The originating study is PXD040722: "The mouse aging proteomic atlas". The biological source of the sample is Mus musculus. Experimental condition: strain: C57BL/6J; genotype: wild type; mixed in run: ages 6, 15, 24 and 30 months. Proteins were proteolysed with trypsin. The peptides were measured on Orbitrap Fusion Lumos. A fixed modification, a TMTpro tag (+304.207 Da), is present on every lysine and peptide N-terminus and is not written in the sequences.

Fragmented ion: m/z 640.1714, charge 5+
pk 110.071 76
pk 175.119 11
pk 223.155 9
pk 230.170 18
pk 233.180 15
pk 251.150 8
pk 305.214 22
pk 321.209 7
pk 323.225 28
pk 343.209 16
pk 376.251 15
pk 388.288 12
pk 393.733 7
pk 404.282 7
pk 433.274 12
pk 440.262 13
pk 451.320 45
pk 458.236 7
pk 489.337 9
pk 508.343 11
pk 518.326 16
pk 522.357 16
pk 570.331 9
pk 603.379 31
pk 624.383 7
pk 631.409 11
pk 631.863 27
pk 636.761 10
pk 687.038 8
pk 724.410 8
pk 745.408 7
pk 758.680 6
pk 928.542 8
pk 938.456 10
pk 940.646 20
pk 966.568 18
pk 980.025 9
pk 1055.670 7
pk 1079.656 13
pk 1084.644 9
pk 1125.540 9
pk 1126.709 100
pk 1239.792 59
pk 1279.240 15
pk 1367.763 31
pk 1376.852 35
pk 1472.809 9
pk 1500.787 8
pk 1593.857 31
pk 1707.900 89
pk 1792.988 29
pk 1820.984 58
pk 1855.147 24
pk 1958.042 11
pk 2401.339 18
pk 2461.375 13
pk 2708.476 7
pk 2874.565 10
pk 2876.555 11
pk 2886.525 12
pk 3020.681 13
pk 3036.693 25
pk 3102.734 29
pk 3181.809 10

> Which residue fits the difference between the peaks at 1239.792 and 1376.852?
The observed gap, 137.060, agrees with the residue mass of histidine (H), 137.059.

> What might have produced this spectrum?
AINPIDRPGEPENLHIADKGK, probability 0.99

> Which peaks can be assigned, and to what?
imm(H) (110.071), internal LH-CO (223.155), internal LH (251.150), whole tag (305.214), b1 (376.251), y1 (451.320), b2 (489.337), y2 (508.343), b3 (603.379), p-NH3^5+ (636.761), b6 (928.542), y3 (940.646), y4 (1055.670), b7 (1084.644), y5 (1126.709), y6 (1239.792), b10 (1367.763), y7 (1376.852), b12 (1593.857), b13 (1707.900), a14 (1792.988), b14 (1820.984), b15 (1958.042)

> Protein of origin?
Titin (Ttn, A2ASS6), residues 19883 to 19903.

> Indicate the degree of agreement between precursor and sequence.
The expected m/z is 640.1710, making the error +0.6 ppm.